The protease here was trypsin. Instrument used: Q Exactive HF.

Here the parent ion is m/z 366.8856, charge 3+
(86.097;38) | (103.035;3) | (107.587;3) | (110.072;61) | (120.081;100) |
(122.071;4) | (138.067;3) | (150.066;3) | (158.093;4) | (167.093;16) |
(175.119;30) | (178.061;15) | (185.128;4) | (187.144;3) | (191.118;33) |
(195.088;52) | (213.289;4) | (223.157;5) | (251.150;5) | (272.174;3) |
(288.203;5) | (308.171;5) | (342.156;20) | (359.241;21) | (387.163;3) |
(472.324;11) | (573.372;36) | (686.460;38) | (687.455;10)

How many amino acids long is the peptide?
Number of residues: 10.

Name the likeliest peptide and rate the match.
1. AFGHLTLAIR [99%]

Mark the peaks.
imm(L/I) = 86.097; imm(H) = 110.072; imm(F) = 120.081; y1-NH3 = 158.093; internal GH-CO = 167.093; y1 = 175.119; internal LA = 185.128; a2 = 191.118; internal GH = 195.088; internal HL-CO = 223.157; internal HL = 251.150; y2 = 288.203; internal GHL = 308.171; internal FGH = 342.156; y3 = 359.241; y4 = 472.324; y5 = 573.372; y6 = 686.460

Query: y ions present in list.
y1, y2, y3, y4, y5 and y6.

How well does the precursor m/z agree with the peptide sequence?
Referenced to the computed m/z of 366.8855, the error is +0.4 ppm.

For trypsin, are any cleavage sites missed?
Count: 0.